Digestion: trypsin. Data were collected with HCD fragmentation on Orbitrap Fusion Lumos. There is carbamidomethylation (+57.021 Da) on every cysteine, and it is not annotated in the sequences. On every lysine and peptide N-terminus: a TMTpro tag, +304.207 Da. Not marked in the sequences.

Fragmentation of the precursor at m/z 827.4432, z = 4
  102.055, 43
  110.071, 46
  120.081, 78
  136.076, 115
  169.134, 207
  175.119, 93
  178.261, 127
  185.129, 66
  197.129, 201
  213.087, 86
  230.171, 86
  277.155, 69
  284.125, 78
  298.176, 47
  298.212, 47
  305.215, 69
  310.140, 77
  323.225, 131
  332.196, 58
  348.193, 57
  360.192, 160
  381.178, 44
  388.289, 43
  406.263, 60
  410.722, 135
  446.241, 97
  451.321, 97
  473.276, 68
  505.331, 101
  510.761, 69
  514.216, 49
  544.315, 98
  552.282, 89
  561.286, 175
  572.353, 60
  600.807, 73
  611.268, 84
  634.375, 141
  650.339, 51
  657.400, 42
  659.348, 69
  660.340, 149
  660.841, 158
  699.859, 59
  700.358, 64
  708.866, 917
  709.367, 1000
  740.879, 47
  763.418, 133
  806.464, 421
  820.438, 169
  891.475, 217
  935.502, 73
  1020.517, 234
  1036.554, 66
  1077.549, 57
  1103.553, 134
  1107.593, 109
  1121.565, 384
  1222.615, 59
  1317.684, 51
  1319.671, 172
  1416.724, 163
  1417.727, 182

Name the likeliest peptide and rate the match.
TVEEGAETPVYLALLPPDATEPHGQLVR (0.99)

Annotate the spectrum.
175.119 [y1], 572.353 [y5], 806.464 [y7], 935.502 [y8], 1036.554 [y9], 1107.593 [y10], 1222.615 [y11], 1319.671 [y12], 660.340 [y12²⁺], 1416.724 [y13], 708.866 [y13²⁺], 406.263 [b1], 505.331 [b2], 634.375 [b3], 763.418 [b4], 820.438 [b5], 891.475 [b6], 1020.517 [b7], 1121.565 [b8], 1317.684 [b10], 699.859 [y13-H2O²⁺], 700.358 [y13-NH3²⁺], 1103.553 [b8-H2O], 169.134 [int(PV-CO)], 185.129 [int(LA)], 197.129 [int(PV)], 213.087 [int(PD)], 277.155 [int(YL)], 284.125 [int(PDA)], 298.176 [int(TPV)], 298.212 [int(LAL)], 310.140 [int(PPD)], 348.193 [int(YLA)], 360.192 [int(PVY)], 381.178 [int(PPDA)], 473.276 [int(PVYL)], 514.216 [int(PDATE)], 544.315 [int(PVYLA)], 611.268 [int(PPDATE)], 657.400 [int(PVYLAL)], 102.055 [imm. E], 110.071 [imm. H], 136.076 [imm. Y], 305.215 [cleaved tag], 660.841 [y12²⁺+i], 709.367 [y13²⁺+i], 1417.727 [y13+i]

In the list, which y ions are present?
y1, y5, y7, y8, y9, y10, y11, y12 and y13.